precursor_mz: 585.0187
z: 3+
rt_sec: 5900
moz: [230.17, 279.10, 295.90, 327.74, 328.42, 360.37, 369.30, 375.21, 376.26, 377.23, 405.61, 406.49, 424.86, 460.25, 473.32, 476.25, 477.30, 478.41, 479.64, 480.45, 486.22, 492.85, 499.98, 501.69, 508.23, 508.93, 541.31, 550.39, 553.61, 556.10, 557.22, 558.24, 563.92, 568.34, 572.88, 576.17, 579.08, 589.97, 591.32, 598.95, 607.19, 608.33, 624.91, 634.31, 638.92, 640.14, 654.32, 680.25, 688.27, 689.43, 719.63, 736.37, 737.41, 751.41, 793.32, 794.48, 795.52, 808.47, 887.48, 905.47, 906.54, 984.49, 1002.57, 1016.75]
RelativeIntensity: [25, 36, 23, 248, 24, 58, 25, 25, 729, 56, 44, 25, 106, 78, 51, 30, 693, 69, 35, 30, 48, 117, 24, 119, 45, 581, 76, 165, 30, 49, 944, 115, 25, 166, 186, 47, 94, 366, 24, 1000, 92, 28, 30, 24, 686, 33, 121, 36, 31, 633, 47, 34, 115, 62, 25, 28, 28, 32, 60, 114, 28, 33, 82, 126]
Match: [+229.1629]-GAQAPPPPAFLTK[+229.1629]
Conf.: very high, 99%
Modified residues: a TMT 6/10/11-plex tag on the N-terminus and a TMT 6/10/11-plex tag on K13; Molecular formula: C77[13C]8H135N17[15N]2O20; Error: +0.2 ppm; Protein: MFS-type transporter (PAPYR_2293, A0ABQ8UQ13); Protein positions: 266-278; Organism: Paratrimastix pyriformis
Matched peaks:
- 327.74: b5^2+
- 376.26: y1
- 377.23: y1 isotope
- 424.86: b7^2+
- 460.25: y2-17
- 473.32: b8^2+
- 477.30: y2
- 478.41: y2 isotope
- 486.22: b3
- 492.85: y7-18^2+
- 501.69: y7^2+
- 508.93: b9^2+
- 550.39: y8^2+
- 557.22: b4
- 558.24: b4 isotope
- 579.08: parent-18^3+
- 589.97: y9-18^2+
- 598.95: y9^2+
- 634.31: y10^2+
- 638.92: b11^2+
- 654.32: b5
- 689.43: b12^2+
- 737.41: y4
- 751.41: b6
- 808.47: y5
- 887.48: y6-18
- 905.47: y6
- 906.54: y6 isotope
- 1002.57: y7

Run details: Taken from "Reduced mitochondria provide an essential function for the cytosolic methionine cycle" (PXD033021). Sample from Paratrimastix pyriformis. Experimental condition: material: cells; tmt channels: differential centrifugation subcellular fractions (LOPIT). Protease: trypsin. These are CID spectra acquired on Orbitrap Fusion. Fragment m/z values are accurate only to about 0.5.